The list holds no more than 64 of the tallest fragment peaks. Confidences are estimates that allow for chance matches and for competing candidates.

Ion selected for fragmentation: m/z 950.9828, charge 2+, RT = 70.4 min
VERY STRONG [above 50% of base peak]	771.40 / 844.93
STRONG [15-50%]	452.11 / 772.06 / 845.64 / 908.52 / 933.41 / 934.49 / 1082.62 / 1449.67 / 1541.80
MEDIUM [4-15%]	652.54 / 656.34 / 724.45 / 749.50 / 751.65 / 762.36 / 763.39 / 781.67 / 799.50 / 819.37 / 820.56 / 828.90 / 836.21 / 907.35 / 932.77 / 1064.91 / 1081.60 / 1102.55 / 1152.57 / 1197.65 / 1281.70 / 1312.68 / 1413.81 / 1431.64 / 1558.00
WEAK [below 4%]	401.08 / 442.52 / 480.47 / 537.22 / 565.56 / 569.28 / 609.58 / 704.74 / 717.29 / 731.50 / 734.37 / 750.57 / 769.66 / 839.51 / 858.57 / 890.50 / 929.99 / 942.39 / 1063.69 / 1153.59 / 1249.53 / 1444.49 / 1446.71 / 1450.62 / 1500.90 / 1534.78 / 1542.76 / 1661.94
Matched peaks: 480.47 [y4], 609.58 [y5 +E], 724.45 [y6 +D], 839.51 [y7 +D], 1081.60 [y9 +QN], 1152.57 [y10 +A], 1281.70 [y11 +E], 1541.80 [y13 +PY], 771.40 [y13++], 844.93 [y14++ +F], 749.50 [b6], 1534.78 [b13], 1063.69 [y9-H2O], 731.50 [b6-H2O], 750.57 [b6 iso1], 1153.59 [y10 iso1], 1542.76 [y13 iso1]
Rank 1: VIFPYEAQNDDELTIK[Label:13C(6)] (confident)
Molecular formula: C80[13C]6H131N19O29
Monoisotopic mass: 1899.9561 Da
Precursor mass error: -2.7 ppm
Intensity explained: 41%
Bonds covered: 10 of 15
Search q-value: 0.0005
Organism: Mus musculus
Order not fixed by the main ion series: V1-I2, P4-Y5, Q8-N9, T14-K16

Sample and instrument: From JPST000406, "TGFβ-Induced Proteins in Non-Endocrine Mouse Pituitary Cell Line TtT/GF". The biological material was derived from Mus musculus. Sample details: strain: TtT/GF; material: cultured cells; silac mix: vehicle (light) and SB431542 TGFβ receptor I inhibitor (heavy); fraction: fraction 2. Enzyme used for proteolysis: trypsin. Measurements were performed with LTQ Orbitrap as the instrument. Fragment tolerance: 0.5 m/z.